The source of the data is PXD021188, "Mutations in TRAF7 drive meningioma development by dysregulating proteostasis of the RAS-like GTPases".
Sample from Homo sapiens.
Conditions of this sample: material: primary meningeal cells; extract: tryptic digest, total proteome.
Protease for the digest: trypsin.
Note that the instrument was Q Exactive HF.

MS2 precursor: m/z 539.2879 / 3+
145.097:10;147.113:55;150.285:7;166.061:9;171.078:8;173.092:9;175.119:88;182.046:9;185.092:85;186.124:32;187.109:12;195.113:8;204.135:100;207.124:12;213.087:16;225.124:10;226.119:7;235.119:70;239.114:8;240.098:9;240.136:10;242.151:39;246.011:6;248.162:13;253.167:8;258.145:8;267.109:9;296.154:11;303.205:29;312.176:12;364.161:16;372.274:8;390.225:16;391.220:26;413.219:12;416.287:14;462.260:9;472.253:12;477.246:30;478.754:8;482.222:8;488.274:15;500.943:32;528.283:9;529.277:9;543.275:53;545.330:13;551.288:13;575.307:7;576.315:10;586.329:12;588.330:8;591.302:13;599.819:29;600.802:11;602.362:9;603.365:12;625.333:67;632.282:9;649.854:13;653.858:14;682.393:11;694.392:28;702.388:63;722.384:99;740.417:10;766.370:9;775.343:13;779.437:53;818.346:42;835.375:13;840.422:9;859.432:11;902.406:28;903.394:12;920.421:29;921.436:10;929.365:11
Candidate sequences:
- DPPHRPHPHELVGK (firm)
Formula: C72H110N24O19 | Calculated mass: 1614.8379 Da | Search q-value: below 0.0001 | Observed mass: 1614.842 Da | Stretches of unproven order: H4-H7
Fragment annotation: 147.113 is y1, 185.092 is a2, 186.124 is y2-H2O, 187.109 is y2-NH3, 204.135 is y2, 213.087 is b2, 303.205 is y3, 364.161 is PHE internal, 390.225 is y7²⁺, 391.220 is PHR internal, 416.287 is y4, 477.246 is PHEL internal, 488.274 is PPHR internal, 500.943 is y13³⁺, 528.283 is HRPH internal, 545.330 is y5, 576.315 is PHELV internal, 625.333 is PHRPH internal, 653.858 is y11²⁺, 682.393 is y6, 702.388 is y12²⁺, 722.384 is PPHRPH internal, 779.437 is y7